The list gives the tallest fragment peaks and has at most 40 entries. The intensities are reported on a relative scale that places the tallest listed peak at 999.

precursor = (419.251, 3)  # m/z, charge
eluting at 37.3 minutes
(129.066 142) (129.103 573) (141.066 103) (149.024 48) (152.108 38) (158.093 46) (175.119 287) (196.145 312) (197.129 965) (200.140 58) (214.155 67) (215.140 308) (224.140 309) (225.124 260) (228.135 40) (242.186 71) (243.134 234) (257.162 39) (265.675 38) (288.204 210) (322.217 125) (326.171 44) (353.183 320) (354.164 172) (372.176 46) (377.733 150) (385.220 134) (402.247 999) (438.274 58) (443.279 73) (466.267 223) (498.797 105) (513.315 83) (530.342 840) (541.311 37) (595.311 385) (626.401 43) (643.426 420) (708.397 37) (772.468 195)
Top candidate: QLELEIKNLR
Posterior probability: 0.75
Not ruled out: Q(deam)LQLELKNLR, probability 0.10
Measured neutral mass: 1254.731 Da
What each peak is (top candidate): y1-NH3+ 158.09, y1+ 175.12, int NL-CO 200.14, a2+ 214.16, int LE-CO 215.14, b2-H2O+ 224.14, b2-NH3+ 225.12, int NL 228.14, int IK 242.19, int LE 243.13, y4-NH3++ 257.16, y4++ 265.68, y2+ 288.20, y5++ 322.22, b3-H2O+ 353.18, b3-NH3+ 354.16, int ELE 372.18, y6-H2O++ 377.73, y3-NH3+ 385.22, y3+ 402.25, y7++ 443.28, b4-H2O+ 466.27, y8-H2O++ 498.80, y4-NH3+ 513.32, y4+ 530.34, b5-H2O+ 595.31, y5-NH3+ 626.40, y5+ 643.43, b6-H2O+ 708.40, y6+ 772.47

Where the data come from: The material is from Homo sapiens. Protease: trypsin. The data were collected using HCD fragmentation.